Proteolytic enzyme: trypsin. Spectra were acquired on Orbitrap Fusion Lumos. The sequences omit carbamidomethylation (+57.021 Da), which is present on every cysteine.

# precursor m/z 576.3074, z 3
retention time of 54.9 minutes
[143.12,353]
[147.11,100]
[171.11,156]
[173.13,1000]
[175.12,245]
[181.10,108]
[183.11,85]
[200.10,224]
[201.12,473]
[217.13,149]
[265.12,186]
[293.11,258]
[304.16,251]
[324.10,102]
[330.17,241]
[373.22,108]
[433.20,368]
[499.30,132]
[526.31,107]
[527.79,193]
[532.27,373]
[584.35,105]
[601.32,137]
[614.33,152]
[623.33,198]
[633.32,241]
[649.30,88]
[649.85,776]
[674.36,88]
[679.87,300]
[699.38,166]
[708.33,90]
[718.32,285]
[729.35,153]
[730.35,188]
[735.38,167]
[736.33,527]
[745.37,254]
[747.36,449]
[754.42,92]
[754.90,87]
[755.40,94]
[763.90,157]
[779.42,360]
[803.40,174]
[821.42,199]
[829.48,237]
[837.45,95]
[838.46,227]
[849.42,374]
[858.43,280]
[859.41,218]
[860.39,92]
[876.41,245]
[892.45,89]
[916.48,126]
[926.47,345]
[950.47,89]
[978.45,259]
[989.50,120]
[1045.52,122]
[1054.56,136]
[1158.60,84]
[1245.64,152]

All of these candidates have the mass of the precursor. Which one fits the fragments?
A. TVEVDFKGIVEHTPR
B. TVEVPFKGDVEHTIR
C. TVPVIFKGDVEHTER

B; TVEVPFKGDVEHTIR.

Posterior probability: 99%
Fragment matches: 173.13 -> a2, 175.12 -> y1, 183.11 -> b2-H2O, 201.12 -> b2, 330.17 -> b3, 373.22 -> int. PFK, 526.31 -> y4, 527.79 -> y9^2+, 649.85 -> y11^2+, 699.38 -> y12^2+, 754.42 -> y6, 754.90 -> y13-H2O^2+, 755.40 -> y13-H2O^2+ 13C, 763.90 -> y13^2+, 926.47 -> y8, 1054.56 -> y9
Looks chimeric with: ERDFTSLENTVEER (3+), giving 304.16 -> y2, 433.20 -> y3, 532.27 -> y4, 633.32 -> y5, 649.30 -> b5, 736.33 -> b6, 747.36 -> y6, 849.42 -> b7, 876.41 -> y7, 978.45 -> b8